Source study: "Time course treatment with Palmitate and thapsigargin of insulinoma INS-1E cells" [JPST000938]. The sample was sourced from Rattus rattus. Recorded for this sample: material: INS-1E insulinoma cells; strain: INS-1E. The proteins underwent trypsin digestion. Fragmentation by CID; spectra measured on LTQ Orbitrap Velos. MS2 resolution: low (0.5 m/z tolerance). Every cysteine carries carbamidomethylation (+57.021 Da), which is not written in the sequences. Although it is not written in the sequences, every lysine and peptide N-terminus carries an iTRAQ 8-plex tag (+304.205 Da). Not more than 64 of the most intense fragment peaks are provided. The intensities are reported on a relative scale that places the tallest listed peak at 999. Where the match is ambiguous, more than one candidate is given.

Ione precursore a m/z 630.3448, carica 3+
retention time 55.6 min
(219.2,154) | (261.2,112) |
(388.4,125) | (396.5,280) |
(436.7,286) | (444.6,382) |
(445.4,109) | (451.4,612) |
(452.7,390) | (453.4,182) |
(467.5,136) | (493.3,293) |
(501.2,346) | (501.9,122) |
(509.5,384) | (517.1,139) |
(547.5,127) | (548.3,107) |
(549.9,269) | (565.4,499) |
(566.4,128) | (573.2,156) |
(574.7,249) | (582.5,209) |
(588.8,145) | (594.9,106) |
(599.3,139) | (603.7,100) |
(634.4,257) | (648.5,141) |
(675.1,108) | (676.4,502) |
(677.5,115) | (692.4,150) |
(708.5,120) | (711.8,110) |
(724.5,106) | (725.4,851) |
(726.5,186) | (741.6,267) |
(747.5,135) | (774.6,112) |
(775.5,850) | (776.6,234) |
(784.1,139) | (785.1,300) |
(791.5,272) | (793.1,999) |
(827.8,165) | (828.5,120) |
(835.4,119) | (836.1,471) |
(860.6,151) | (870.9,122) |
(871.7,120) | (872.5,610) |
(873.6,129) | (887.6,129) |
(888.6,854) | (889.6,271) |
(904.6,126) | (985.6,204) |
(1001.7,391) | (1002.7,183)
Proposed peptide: ELEVLLM[+31.9898]CNK 75%
Neutral mass: 1888.013 Da
Peaks accounted for:
b5++ or y4++ 444.6
y1 451.4
y5++ or b6++ 501.2
b2 or y2-H2O 547.5
y2 565.4
y2 M+1 566.4
a3 648.5
b3 676.4
b3 M+1 677.5
y3 725.4
y3 M+1 726.5
a4 747.5
b4 775.5
b4 M+1 776.6
b5 or y4 888.6
b6 1001.7
b6 M+1 1002.7